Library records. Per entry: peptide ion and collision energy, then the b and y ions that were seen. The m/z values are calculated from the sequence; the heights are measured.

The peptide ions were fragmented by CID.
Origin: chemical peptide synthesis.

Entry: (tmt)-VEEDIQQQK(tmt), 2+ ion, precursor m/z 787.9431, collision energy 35
702.35 = 999 [b4]
873.54 = 629 [y5]
1246.65 = 250 [y8]
988.56 = 210 [y6]
760.45 = 200 [y4]
943.49 = 200 [b6]
1071.55 = 200 [b7]
1117.61 = 190 [y7]
376.28 = 180 [y1]
458.28 = 170 [b2]
632.39 = 170 [y3]
587.32 = 160 [b3]
815.43 = 150 [b5]
504.33 = 140 [y2]
1199.61 = 130 [b8]
329.24 = 110 [b1]
559.31 = 50 [y7²⁺]

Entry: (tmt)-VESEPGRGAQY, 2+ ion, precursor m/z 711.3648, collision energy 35
748.37 = 999 [y7]
674.36 = 939 [b4]
964.45 = 330 [y9]
1093.49 = 280 [y10]
458.28 = 270 [b2]
620.83 = 250 [b10²⁺]
492.77 = 180 [b7²⁺]
329.24 = 150 [b1]
545.31 = 120 [b3]
556.80 = 80 [b9²⁺]
828.43 = 60 [b6]
877.42 = 50 [y8]
521.28 = 30 [b8²⁺]
439.21 = 20 [y8²⁺]
594.30 = 20 [y5]
651.32 = 20 [y6]
771.41 = 20 [b5]
1112.59 = 20 [b9]
310.14 = 10 [y2]
984.53 = 10 [b7]

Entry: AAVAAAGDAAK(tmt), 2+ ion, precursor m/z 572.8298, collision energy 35
376.28 = 999 [y1]
690.40 = 749 [y5]
769.38 = 689 [b10]
447.31 = 599 [y2]
455.26 = 460 [b6]
698.35 = 460 [b9]
761.44 = 370 [y6]
518.35 = 340 [y3]
633.38 = 300 [y4]
627.31 = 190 [b8]
512.28 = 180 [b7]
384.22 = 160 [b5]
537.31 = 160 [y10²⁺]
832.47 = 150 [y7]
452.26 = 130 [y8²⁺]
501.79 = 100 [y9²⁺]
313.19 = 80 [b4]
903.51 = 70 [y8]
242.15 = 40 [b3]
381.22 = 40 [y6²⁺]
416.74 = 40 [y7²⁺]
345.70 = 10 [y5²⁺]

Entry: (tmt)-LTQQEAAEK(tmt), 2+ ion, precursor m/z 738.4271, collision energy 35
1133.60 = 999 [y8]
376.28 = 849 [y1]
647.39 = 809 [y4]
1100.58 = 759 [b8]
829.46 = 699 [b5]
776.44 = 619 [y5]
576.36 = 519 [y3]
971.54 = 509 [b7]
700.42 = 480 [b4]
505.32 = 440 [y2]
343.25 = 430 [b1]
900.50 = 380 [b6]
904.49 = 320 [y6]
572.36 = 310 [b3]
444.30 = 290 [b2]
1032.55 = 290 [y7]
516.78 = 10 [y7²⁺]

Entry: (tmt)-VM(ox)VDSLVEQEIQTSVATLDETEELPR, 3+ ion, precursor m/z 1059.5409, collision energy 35
988.46 = 999 [y8]
989.55 = 639 [b7]
1273.63 = 360 [y11]
1202.59 = 310 [y10]
744.39 = 280 [y6]
1488.78 = 250 [b11]
1030.01 = 220 [y18²⁺]
1616.84 = 190 [b12]
385.26 = 180 [y3]
1118.60 = 180 [b8]
514.30 = 170 [y4]
1101.54 = 170 [y9]
1375.70 = 170 [b10]
890.49 = 160 [b6]
873.43 = 150 [y7]
1246.66 = 150 [b9]
1372.70 = 140 [y12]
1903.99 = 140 [b15]
643.34 = 120 [y5]
780.89 = 80 [y14²⁺]
1717.89 = 80 [b13]
1804.92 = 80 [b14]
1975.03 = 80 [b16]
690.37 = 70 [b4]
730.37 = 70 [y13²⁺]
844.92 = 70 [y15²⁺]
901.46 = 70 [y16²⁺]
1244.13 = 60 [y22²⁺]
1200.61 = 50 [y21²⁺]
575.34 = 40 [b3]
777.40 = 40 [b5]
965.98 = 40 [y17²⁺]
1144.07 = 40 [y20²⁺]
1560.78 = 40 [y14]
1094.53 = 30 [y19²⁺]
1459.73 = 30 [y13]
476.27 = 20 [b2]
601.80 = 20 [y10²⁺]
1424.69 = 20 [y25²⁺]
1688.83 = 20 [y15]
329.24 = 10 [b1]
494.73 = 10 [y8²⁺]
637.32 = 10 [y11²⁺]
686.85 = 10 [y12²⁺]

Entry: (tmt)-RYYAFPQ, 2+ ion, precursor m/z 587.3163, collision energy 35
930.50 = 999 [b5]
514.28 = 689 [b6²⁺]
244.13 = 639 [y2]
465.76 = 639 [b5²⁺]
783.44 = 230 [b4]
392.22 = 150 [b4²⁺]
391.20 = 110 [y3]
712.40 = 70 [b3]
386.27 = 60 [b1]
549.33 = 60 [b2]
462.23 = 10 [y4]
788.36 = 10 [y6]

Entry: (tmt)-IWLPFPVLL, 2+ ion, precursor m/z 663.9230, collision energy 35
886.54 = 999 [b5]
441.31 = 832 [y4]
642.42 = 625 [b3]
1082.66 = 500 [b7]
245.19 = 291 [y2]
685.43 = 291 [y6]
529.33 = 125 [b2]
588.38 = 83 [y5]
798.51 = 83 [y7]
344.25 = 42 [y3]